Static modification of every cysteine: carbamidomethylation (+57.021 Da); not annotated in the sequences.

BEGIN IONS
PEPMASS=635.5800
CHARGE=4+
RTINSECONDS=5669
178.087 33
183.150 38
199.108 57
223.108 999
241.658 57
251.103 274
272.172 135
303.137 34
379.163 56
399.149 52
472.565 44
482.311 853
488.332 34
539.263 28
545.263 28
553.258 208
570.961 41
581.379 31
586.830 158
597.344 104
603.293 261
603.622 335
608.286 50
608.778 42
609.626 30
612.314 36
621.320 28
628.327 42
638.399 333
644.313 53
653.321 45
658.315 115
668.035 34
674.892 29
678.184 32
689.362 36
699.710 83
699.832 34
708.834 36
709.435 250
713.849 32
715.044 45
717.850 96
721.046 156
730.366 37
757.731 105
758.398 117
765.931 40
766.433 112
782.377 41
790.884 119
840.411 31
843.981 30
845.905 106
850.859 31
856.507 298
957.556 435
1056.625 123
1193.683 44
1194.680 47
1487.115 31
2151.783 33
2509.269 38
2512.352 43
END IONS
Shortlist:
1. SYQPTM(ox)EGVHTVHVTFAGVPIPR (confidence 99%)
PTMs: oxidation on M6; Cleavages seen: 13 of 22; Protein: Filamin-A (FLNA, P21333); Residues the ladder does not order: S1-Y2, P4-E7, G8-V9, H10-V12, P20-I21, P22-R23
Annotation: {"y2": 272.17, "y4": 482.31, "y4^2+": 241.66, "y5": 581.38, "y6": 638.40, "y7": 709.44, "y8": 856.51, "y9": 957.56, "y10": 1056.63, "y11": 1193.68, "y11^2+": 597.34, "y14^2+": 765.93, "y16^2+": 843.98, "y20^3+": 721.05, "b2": 251.10, "b3": 379.16, "a2": 223.11, "internal-PT": 199.11, "y11 isotope": 1194.68}

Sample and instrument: Species of origin: Homo sapiens. Experimental condition: strain: A549; material: cells; treatment: TNF-alpha; extract: TiO2 phosphopeptide enrichment. The fragmentation method was HCD.